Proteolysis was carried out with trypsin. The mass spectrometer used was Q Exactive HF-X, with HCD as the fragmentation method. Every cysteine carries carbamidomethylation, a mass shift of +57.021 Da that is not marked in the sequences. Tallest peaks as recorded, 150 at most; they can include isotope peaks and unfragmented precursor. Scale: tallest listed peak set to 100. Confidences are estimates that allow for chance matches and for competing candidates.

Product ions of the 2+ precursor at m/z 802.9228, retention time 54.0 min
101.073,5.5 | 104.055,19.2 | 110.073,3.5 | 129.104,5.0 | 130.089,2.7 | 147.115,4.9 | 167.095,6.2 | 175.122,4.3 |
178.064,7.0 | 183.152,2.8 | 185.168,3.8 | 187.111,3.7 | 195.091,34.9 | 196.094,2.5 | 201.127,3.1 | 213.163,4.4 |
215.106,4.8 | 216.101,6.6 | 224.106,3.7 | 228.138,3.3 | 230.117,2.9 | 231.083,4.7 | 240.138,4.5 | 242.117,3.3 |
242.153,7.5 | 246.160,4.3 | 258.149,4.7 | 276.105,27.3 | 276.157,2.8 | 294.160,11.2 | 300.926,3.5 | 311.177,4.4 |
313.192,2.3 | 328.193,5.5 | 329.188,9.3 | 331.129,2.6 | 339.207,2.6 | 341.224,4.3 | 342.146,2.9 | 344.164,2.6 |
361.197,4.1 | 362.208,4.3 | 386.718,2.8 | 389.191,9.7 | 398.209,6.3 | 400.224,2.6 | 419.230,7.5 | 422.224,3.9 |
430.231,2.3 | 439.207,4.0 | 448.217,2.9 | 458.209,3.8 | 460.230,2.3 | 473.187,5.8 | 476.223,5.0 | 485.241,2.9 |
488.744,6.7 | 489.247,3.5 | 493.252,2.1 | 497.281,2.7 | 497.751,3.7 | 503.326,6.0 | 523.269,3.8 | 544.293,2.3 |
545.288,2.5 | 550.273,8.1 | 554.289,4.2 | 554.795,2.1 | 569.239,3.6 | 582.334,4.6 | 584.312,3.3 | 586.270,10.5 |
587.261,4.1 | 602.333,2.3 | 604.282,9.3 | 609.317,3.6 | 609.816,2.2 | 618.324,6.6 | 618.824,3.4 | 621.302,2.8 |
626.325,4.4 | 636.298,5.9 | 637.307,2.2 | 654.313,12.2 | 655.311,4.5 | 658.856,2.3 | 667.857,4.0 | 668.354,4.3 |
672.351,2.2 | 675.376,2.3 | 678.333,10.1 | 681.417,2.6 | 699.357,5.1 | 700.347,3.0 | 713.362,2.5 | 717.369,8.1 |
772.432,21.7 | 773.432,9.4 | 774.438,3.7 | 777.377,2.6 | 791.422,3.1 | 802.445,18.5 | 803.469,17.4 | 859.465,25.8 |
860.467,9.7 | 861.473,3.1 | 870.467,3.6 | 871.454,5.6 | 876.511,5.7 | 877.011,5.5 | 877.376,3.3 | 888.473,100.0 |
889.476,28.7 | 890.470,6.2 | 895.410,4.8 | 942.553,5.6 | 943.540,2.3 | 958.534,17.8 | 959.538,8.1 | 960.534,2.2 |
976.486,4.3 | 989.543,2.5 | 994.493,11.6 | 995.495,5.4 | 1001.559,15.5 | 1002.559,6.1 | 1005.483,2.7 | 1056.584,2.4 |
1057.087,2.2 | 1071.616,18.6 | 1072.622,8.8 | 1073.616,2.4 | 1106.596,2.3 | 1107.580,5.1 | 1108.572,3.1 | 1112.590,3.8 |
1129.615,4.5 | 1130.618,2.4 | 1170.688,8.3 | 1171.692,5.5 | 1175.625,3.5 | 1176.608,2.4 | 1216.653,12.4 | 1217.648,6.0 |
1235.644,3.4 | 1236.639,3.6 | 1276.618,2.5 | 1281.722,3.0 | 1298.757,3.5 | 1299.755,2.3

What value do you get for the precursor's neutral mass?
The calculation (m/z − 1.00728) × 2 returns 1603.831 Da.

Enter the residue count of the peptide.
Number of residues: 16.

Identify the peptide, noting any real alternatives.
1) SGMLSQIPLGAMGNTK, probability 99%

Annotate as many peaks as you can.
101.073 (immonium Q); 104.055 (immonium M); 129.104 (y1-H2O+); 130.089 (y1-NH3+); 147.115 (y1+); 242.153 (int(LGA)); 276.105 (b3+); 311.177 (int(LSQ-H2O)); 329.188 (int(LSQ)); 339.207 (int(QIP)); 361.197 (a4+); 362.208 (y3+); 389.191 (b4+); 419.230 (y4+); 458.209 (b5-H2O+); 460.230 (int(MLSQ)); 476.223 (b5+); 550.273 (y5+); 586.270 (b6-H2O+); 587.261 (b6-NH3+); 604.282 (b6+); 678.333 (y7+); 699.357 (b7-H2O+); 700.347 (b7-NH3+); 717.369 (b7+); 791.422 (y8+); 870.467 (y9-H2O+); 871.454 (y9-NH3+); 888.473 (y9+); 889.476 (y9+ iso1); 1001.559 (y10+); 1002.559 (y10+ iso1); 1112.590 (y11-NH3+); 1129.615 (y11+); 1130.618 (y11+ iso1); 1216.653 (y12+); 1217.648 (y12+ iso1)

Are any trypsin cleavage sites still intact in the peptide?
Count: 0.

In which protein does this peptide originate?
3-oxoacyl-[acyl-carrier-protein] reductase (fabG, A0A1D2K7E9, Brochothrix thermosphacta), residues 203 to 218.

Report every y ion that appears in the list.
y1, y3, y4, y5, y7, y8, y9, y10, y11 and y12.